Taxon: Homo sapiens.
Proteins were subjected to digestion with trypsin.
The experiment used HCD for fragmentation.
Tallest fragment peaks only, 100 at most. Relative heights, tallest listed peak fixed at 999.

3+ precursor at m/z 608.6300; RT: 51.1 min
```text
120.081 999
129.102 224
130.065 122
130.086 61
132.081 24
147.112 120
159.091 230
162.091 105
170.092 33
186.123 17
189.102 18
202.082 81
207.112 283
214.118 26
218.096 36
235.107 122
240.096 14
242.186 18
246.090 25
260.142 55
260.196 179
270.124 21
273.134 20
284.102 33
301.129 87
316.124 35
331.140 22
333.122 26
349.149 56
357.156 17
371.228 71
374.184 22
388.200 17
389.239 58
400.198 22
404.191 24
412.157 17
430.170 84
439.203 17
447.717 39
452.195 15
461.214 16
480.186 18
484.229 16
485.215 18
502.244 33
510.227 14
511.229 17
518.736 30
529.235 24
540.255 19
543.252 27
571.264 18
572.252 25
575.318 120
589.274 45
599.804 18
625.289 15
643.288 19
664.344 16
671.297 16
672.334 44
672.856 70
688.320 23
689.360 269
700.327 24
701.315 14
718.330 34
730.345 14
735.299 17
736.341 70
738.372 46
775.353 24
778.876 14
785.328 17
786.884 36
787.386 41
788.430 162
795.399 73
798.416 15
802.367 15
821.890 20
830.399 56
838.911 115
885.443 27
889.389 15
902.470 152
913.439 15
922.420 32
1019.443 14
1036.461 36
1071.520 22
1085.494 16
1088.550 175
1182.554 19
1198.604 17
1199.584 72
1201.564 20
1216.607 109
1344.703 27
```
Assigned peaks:
- 147.11: y1+ +K
- 260.20: y2+ +I
- 389.24: y3+ +E
- 575.32: y4+ +W
- 689.36: y5+ +N
- 788.43: y6+ +V
- 902.47: y7+ +N
- 1088.55: y8+ +W
- 1216.61: y9+ +Q
- 1344.70: y10+ +K
- 672.86: y10++
- 738.37: y11++ +M
- 795.40: y12++ +N
- 838.91: y13++ +S
- 235.11: b2+ +FS
- 349.15: b3+ +N
- 480.19: b4+ +M
- 736.34: b6+ +KQ
- 922.42: b7+ +W
- 1036.46: b8+ +N
- 518.74: b8++
- 625.29: b10++ +VN
- 718.33: b11++ +W
- 129.10: y1-H2O+
- 130.09: y1-NH3+
- 242.19: y2-H2O+
- 371.23: y3-H2O+
- 672.33: y5-NH3+
- 885.44: y7-NH3+
- 1071.52: y8-NH3+
- 1198.60: y9-H2O+
- 1199.58: y9-NH3+
- 599.80: y9-H2O++
- 664.34: y10-NH3++
- 786.88: y12-NH3++
- 331.14: b3-H2O+
- 1019.44: b8-NH3+
- 510.23: b8-NH3++
- 207.11: a2+
- 452.20: a4+
- 186.12: internal NV-CO
- 202.08: internal SN
- 214.12: internal NV
- 218.10: internal NM-CO
- 246.09: internal NM
- 260.14: internal MK
- 273.13: internal WN-CO
- 301.13: internal WN
- 333.12: internal SNM
- 374.18: internal NMK
- 388.20: internal MKQ
- 400.20: internal WNV
- 412.16: internal NWE-H2O
- 430.17: internal NWE
- 461.21: internal SNMK
- 502.24: internal NMKQ
- 529.24: internal VNWE
- 543.25: internal NWEI
- 120.08: imm(F)
- 159.09: imm(W)
- 787.39: y12-NH3++ iso1
Call: FSNMKQWNVNWEIK (highly likely)
Precursor mass error: -7.8 ppm
Species: Homo sapiens
Order not shown by the fragments: none